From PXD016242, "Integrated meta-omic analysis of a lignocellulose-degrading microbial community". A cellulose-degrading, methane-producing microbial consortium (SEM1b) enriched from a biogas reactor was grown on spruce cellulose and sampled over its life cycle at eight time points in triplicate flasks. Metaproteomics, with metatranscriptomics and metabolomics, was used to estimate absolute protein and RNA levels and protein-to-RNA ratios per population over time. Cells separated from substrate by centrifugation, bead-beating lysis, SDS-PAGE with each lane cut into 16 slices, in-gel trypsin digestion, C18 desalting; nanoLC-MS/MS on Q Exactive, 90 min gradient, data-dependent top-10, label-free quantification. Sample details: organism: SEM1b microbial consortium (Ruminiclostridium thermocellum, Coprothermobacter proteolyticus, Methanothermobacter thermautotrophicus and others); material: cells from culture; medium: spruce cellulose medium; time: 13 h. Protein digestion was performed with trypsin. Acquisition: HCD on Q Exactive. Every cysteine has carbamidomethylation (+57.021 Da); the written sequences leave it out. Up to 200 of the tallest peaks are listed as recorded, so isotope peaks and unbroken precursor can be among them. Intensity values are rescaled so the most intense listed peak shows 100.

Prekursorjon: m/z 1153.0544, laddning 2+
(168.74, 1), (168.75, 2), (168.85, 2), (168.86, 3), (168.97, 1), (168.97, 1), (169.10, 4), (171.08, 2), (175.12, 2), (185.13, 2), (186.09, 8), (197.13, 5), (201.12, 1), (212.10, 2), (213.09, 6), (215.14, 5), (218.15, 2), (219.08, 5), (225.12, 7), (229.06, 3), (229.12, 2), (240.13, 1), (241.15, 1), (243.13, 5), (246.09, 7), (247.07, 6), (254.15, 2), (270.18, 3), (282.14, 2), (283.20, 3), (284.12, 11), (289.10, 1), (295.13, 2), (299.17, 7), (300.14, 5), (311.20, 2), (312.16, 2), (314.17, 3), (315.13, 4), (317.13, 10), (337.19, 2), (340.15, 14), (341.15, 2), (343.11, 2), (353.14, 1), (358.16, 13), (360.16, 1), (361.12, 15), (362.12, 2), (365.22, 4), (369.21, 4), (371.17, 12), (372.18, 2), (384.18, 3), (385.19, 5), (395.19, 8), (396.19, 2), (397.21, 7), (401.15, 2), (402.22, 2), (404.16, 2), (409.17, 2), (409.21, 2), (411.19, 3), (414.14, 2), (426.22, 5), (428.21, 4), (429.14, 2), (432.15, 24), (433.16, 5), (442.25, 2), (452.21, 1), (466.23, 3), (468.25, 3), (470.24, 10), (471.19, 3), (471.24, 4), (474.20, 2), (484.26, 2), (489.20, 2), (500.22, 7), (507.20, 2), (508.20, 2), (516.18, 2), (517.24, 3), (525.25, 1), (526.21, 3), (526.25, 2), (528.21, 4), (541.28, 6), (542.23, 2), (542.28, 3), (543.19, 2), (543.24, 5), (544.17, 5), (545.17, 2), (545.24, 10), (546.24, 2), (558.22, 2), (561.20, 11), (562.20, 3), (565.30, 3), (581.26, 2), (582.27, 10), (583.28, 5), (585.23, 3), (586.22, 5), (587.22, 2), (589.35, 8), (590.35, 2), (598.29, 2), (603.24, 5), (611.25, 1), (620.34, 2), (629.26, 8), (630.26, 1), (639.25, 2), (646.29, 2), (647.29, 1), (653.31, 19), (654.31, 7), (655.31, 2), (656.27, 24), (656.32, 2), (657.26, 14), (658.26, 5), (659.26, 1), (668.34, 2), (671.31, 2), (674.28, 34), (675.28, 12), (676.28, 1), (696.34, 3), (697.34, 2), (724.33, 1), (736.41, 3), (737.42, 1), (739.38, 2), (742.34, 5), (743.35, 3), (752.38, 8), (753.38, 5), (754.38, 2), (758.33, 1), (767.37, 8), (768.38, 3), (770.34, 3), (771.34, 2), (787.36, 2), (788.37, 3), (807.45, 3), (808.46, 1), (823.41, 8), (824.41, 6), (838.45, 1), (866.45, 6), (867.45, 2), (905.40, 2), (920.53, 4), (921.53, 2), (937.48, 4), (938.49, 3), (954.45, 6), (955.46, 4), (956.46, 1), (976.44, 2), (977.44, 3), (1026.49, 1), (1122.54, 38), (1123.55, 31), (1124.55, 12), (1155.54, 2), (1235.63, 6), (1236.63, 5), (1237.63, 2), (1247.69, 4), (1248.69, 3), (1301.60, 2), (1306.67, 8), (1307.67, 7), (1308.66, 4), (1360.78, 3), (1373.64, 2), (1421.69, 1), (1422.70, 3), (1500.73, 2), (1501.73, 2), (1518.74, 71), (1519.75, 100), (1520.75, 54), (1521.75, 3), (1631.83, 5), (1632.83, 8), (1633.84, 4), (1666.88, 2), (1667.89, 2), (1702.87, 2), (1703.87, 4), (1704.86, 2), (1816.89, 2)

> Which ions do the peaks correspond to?
218.15 y2 +AK; 365.22 y3 +F; 525.25 y4 +C; 582.27 y5 +G; 653.31 y6 +A; 752.38 y7 +V; 823.41 y8 +A; 954.45 y9 +M; 1122.54 y11 +PA; 1235.63 y12 +L; 1306.67 y13 +A; 1421.69 y14 +D; 1518.74 y15 +P; 1631.83 y16 +I; 1702.87 y17 +A; 1816.89 y18 +N; 243.13 b2 +EI; 358.16 b3 +D; 489.20 b4 +M; 603.24 b5 +N; 674.28 b6 +A; 787.36 b7 +I; 201.12 y2-NH3; 1500.73 y15-H2O; 225.12 b2-H2O; 340.15 b3-H2O; 471.19 b4-H2O; 585.23 b5-H2O; 586.22 b5-NH3; 656.27 b6-H2O; 657.26 b6-NH3; 770.34 b7-NH3; 215.14 a2; 646.29 a6; 169.10 int(PA); 185.13 int(AI); 186.09 int(NA); 213.09 int(PD); 219.08 int(DM-CO); 229.12 int(ID); 246.09 int(MN); 247.07 int(DM); 284.12 int(PDA); 289.10 int(AGC); 299.17 int(NAI); 300.14 int(PAM); 317.13 int(MNA); 360.16 int(IDM); 361.12 int(DMN); 371.17 int(PAMA); 397.21 int(AIPD); 432.15 int(DMNA); 470.24 int(PAMAV); 474.20 int(IDMN); 541.28 int(PAMAVA); 565.30 int(PDALPA); 341.15 b3-H2O isotope; 362.12 int(DMN) isotope; 372.18 int(PAMA) isotope; 433.16 int(DMNA) isotope; 471.24 int(PAMAV) isotope; 542.28 int(PAMAVA) isotope; 583.28 y5 isotope; 587.22 b5-NH3 isotope; 647.29 a6 isotope; 654.31 y6 isotope; 658.26 b6-NH3 isotope; 675.28 b6 isotope; 676.28 b6 2nd isotope; 753.38 y7 isotope; 754.38 y7 2nd isotope; 771.34 b7-NH3 isotope; 824.41 y8 isotope; 955.46 y9 isotope; 956.46 y9 2nd isotope; 1123.55 y11 isotope; 1124.55 y11 2nd isotope; 1236.63 y12 isotope; 1237.63 y12 2nd isotope; 1307.67 y13 isotope; 1308.66 y13 2nd isotope; 1501.73 y15-H2O isotope; 1519.75 y15 isotope; 1520.75 y15 2nd isotope; 1521.75 y15 3rd isotope; 1632.83 y16 isotope; 1633.84 y16 2nd isotope; 1703.87 y17 isotope

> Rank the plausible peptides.
EIDMNAIPDALPAMAVAGCFAK (99%)